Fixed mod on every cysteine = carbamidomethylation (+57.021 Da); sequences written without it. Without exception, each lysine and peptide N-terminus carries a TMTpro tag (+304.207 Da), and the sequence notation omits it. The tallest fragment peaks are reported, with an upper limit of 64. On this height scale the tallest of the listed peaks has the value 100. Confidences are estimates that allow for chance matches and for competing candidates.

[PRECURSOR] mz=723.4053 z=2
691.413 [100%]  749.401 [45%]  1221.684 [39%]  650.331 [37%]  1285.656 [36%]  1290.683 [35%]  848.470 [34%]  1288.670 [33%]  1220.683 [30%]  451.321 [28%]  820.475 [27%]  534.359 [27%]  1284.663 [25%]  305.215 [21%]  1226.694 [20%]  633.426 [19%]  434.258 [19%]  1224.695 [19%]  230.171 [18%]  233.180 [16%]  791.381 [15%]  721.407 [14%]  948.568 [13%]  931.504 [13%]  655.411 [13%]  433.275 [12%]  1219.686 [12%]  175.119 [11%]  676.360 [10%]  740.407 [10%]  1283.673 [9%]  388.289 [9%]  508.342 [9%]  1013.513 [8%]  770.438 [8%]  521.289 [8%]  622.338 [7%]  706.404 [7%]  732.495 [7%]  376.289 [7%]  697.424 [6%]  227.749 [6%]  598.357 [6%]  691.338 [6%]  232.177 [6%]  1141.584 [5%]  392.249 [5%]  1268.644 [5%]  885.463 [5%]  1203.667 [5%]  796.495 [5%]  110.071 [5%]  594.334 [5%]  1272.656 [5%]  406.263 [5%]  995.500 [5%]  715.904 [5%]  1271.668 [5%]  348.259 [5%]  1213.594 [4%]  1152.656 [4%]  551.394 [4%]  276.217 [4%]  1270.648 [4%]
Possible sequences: {"ESEVVM[+15.9949]K": 0.90}
Modified residues: oxidation on M6; Elemental formula: C50[13C]14H110N10[15N]4O20S; Share of listed intensity explained: 47%; Bond coverage: 6 of 6; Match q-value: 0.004; From protein: ATP-binding cassette sub-family F member 3 (ABCF3, Q9NUQ8); Protein positions: 473-479; Species: Homo sapiens; Order not fixed by the main ion series: none
Matched peaks:
* 451.321 = y_1 +K
* 598.357 = y_2 +M[+15.9949]
* 697.424 = y_3 +V
* 796.495 = y_4 +V
* 434.258 = b_1 +E
* 521.289 = b_2 +S
* 650.331 = b_3 +E
* 749.401 = b_4 +V
* 848.470 = b_5 +V
* 995.500 = b_6 +M[+15.9949]
* 534.359 = y_2-CH4SO
* 633.426 = y_3-CH4SO
* 732.495 = y_4-CH4SO
* 948.568 = y_6-CH4SO
* 931.504 = b_6-CH4SO
* 406.263 = a_1
* 622.338 = a_3
* 721.407 = a_4
* 820.475 = a_5
* 691.413 = prec-CH4SO^2+
* 305.215 = tag ion
Probably co-isolated: QQDDFGK, charge 2, m/z 723.40; its peaks: y_2 508.342, y_3 655.411, b_3 676.360, y_4 770.438, b_4 791.381, y_5 885.463

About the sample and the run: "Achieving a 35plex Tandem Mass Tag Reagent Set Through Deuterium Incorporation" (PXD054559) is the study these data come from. The origin of the sample is Homo sapiens. Conditions of this sample: material: cells. Peptides were generated by digestion with trypsin. How were the ions fragmented? By HCD.